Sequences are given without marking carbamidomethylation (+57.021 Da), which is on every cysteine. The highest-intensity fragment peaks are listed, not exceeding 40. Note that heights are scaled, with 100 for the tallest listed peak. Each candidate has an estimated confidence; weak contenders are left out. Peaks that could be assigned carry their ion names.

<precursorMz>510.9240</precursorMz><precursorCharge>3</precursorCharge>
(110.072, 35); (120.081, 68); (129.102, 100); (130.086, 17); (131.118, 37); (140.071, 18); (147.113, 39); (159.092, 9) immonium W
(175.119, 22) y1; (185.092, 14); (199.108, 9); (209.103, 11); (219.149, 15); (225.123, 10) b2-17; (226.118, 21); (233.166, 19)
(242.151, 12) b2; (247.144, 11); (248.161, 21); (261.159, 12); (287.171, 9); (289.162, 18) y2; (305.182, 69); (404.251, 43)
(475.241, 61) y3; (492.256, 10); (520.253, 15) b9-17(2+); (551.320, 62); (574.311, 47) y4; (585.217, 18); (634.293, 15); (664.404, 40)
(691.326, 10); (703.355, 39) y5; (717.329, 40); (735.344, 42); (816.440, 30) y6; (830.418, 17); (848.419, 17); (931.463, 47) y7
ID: IQDDKDLEVWNR, 99%
Formula: C66H103N19O23
Explained intensity: 27%
Bonds covered: 8 of 11
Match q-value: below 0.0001
Probable co-eluting peptide: ETVAHGGTILFVGTK, charge 3, m/z 510.62; its peaks: y1 147.113, y2 248.161, y3 305.182, y4 404.251, y5 551.320, y6 664.404

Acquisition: Source species: Microbacterium sp. The sample: strain: HG3. Protease: trypsin. Data acquired on Q Exactive HF.